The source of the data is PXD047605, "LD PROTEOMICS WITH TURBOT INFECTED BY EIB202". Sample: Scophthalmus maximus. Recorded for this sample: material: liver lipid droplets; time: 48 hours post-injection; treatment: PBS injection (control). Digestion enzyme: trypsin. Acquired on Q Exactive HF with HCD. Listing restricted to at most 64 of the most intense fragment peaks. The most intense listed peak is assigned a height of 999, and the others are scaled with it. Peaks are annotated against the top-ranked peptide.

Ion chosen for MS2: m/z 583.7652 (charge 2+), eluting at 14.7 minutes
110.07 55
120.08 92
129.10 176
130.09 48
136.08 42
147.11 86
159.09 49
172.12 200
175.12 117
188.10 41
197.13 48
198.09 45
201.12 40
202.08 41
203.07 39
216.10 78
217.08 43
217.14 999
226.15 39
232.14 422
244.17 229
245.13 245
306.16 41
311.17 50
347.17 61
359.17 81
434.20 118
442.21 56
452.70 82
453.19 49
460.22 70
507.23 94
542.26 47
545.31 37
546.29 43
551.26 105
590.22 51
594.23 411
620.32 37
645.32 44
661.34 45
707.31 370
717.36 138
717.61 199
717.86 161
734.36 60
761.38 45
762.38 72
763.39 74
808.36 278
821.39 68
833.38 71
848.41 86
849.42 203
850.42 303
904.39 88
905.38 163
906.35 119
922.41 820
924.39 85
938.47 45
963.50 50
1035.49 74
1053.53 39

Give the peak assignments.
{"a2": 217.14, "y8": 922.41, "y2": 232.14, "y5": 594.23, "y6": 707.31, "y7": 808.36, "b2": 245.13, "y8-NH3": 905.38, "y4": 434.20, "y1": 175.12, "y8-H2O": 904.39, "y8-H2O++": 452.70, "b3": 359.17, "int(NT)": 216.10, "y9": 1035.49, "b4": 460.22, "y3": 347.17, "b4-H2O": 442.21, "y8-NH3++": 453.19, "int(NT-H2O)": 198.09, "int(NT-CO)": 188.10, "int(SN(+0.98))": 203.07}

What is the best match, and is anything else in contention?
MINTLC(+57.02)SN(+0.98)GR 0.99

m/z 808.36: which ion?
The ion observed at m/z 808.36 is y7. It represents the last 7 residues (TLCSNGR), charge 1+.

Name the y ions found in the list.
y1, y2, y3, y4, y5, y6, y7, y8 and y9.

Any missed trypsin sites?
There are none.

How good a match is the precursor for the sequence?
Calculation gives m/z 583.7683, hence an error of -5.3 ppm.